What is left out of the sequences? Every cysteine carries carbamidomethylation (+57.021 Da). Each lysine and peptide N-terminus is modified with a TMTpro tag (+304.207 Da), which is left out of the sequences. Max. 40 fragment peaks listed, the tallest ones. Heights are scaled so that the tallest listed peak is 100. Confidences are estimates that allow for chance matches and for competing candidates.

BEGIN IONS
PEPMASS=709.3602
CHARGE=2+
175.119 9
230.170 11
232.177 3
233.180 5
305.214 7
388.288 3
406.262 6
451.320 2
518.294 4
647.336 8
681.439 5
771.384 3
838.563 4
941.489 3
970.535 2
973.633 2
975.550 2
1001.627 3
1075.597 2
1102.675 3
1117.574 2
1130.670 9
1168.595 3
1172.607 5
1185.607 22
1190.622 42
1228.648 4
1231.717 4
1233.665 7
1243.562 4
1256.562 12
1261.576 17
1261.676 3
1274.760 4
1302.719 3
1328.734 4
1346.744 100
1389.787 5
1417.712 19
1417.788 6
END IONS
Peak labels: 175.119 y1, 518.294 y4, 647.336 y5, 771.384 b4, 1417.712 prec, 305.214 intact tag
Peptide candidates:
1) YTSDETLER, probability 0.90
Theoretical neutral mass: 1416.7057 Da
Error: +0.1 ppm
Bonds covered: 3 of 8
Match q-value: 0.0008
Protein match: Actin-binding LIM protein 3 isoform X1 (ABLIM3, A0A9F5N259)
Position in protein: 336-344
Order not fixed by the main ion series: Y1-D4, T6-E8

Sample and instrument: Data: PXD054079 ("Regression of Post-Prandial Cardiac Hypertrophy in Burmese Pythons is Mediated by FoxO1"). Source organism: Python bivittatus. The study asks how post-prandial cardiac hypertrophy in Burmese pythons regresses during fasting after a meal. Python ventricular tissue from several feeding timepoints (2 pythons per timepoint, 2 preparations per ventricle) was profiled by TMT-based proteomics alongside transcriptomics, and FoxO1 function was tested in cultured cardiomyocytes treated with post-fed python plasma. Experimental condition: material: heart ventricle tissue; mixed: pooled feeding timepoints (TMT multiplex). For digestion, trypsin was used. The instrument used was Q Exactive HF-X. Processing: isotope clusters collapsed and converted to charge 1; other peaks left as measured.